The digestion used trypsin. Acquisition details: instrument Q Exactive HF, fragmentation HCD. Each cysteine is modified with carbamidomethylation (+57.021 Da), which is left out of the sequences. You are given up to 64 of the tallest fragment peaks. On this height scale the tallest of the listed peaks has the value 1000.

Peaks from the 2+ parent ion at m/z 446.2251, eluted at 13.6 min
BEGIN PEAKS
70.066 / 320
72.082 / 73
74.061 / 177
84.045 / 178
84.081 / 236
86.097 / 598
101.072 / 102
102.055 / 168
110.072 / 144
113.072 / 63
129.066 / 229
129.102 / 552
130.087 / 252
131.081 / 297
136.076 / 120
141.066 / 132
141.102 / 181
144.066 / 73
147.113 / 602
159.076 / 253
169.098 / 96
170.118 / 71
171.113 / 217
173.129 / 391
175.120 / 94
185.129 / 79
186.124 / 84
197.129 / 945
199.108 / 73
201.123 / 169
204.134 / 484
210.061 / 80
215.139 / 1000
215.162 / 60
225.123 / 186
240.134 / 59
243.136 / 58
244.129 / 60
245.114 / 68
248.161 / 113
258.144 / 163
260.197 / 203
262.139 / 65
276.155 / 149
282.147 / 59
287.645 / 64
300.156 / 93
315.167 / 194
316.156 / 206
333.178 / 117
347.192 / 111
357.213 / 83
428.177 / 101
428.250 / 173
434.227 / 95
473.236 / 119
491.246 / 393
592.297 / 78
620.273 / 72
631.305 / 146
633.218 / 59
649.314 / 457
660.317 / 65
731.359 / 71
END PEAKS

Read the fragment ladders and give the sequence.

Precursor m/z = 446.2251, charge = 2+, neutral mass = 890.436 Da.

Reading from the C-terminal end, the y series starts at water plus a proton (19.018):
y1 147.113: +128.095 = K
y2 204.134: +57.021 = G
y3 333.178: +129.044 = E
y4 434.227: +101.049 = T
y5 491.246: +57.019 = G
y6 592.297: +101.051 = T
y7 649.314: +57.017 = G
Last y ion to MH+: 242.13 = a gap, perhaps E + L/I, or K + N

b series, N-terminal residue first, counted from a proton (1.007):
b2 243.136: +242.129 = a gap, perhaps E + L/I, or K + N
b3 300.156: +57.020 = G

So far the sequence reads <242.129>GTGTEGK, with masses in place of the unread parts.

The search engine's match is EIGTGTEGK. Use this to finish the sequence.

The gap of 242.129 is EI, calculated 242.127.
Peptide mass: 890.435 Da (calculated).

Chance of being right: 0.99
Annotation: y1 147.11, y2 204.13, y3 333.18, y4 434.23, y5 491.25, y6 592.30, y7 649.31, b2 243.14, b3 300.16, y1-H2O 129.10, y1-NH3 130.09, y2-H2O 186.12, y3-H2O 315.17, y3-NH3 316.16, y5-H2O 473.24, y6-H2O(2+) 287.65, y7-H2O 631.31, b2-H2O 225.12, b3-H2O 282.15, a1 102.06, a2 215.14, internal-GT-CO 131.08, internal-GT-H2O 141.07, internal-GT 159.08, internal-IG 171.11, imm. T 74.06, imm. E-H2O 84.05, imm. K-NH3 84.08, imm. L/I 86.10